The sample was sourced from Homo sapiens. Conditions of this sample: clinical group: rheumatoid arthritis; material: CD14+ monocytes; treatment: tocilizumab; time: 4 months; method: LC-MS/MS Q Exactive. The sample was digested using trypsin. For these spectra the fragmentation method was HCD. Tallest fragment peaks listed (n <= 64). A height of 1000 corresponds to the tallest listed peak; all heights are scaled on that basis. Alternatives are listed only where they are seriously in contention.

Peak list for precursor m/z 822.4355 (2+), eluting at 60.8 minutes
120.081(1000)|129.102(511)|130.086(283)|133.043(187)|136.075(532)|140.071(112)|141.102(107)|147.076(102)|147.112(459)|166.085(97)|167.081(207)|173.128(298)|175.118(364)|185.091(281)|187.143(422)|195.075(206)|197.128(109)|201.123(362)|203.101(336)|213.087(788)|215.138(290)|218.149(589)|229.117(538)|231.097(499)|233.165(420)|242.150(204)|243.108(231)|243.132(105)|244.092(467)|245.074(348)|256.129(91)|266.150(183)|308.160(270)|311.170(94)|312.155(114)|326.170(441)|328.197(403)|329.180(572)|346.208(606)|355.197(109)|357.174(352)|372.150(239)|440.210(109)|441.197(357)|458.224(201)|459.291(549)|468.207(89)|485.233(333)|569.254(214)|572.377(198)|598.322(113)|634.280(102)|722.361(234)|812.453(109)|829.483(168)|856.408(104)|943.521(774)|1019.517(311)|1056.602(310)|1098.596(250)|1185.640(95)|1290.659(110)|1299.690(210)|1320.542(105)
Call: ETLDQINQELIQAK picked at isotope +1 [probable, 90%]
Modified residues: none | Formula: C70H119N19O26 | Matched intensity: 64% | Taxon: Homo sapiens | Measured neutral mass: 1642.856 Da (M+1 peak) | Order taken from the database: E1-T2, D4-Q5, Q8-E9
Peaks accounted for:
| m/z | ion |
|---|---|
| 147.112 | y1 |
| 218.149 | y2 |
| 346.208 | y3 |
| 459.291 | y4 |
| 572.377 | y5 |
| 829.483 | y7 |
| 943.521 | y8 |
| 1056.602 | y9 |
| 1299.690 | y11 |
| 231.097 | b2 |
| 129.102 | y1-H2O |
| 130.086 | y1-NH3 |
| 201.123 | y2-NH3 |
| 328.197 | y3-H2O |
| 329.180 | y3-NH3 |
| 812.453 | y7-NH3 |
| 213.087 | b2-H2O |
| 326.170 | b3-H2O |
| 441.197 | b4-H2O |
| 569.254 | b5-H2O |
| 203.101 | a2 |
| 187.143 | int. TL-CO |
| 197.128 | int. TL-H2O |
| 215.138 | int. TL |
| 229.117 | int. LD |
| 242.150 | int. QI |
| 243.108 | int. NQ |
| 243.132 | int. EL |
| 244.092 | int. DQ |
| 357.174 | int. LDQ |
| 372.150 | int. NQE |
| 458.224 | int. TLDQ |
| 485.233 | int. INQE |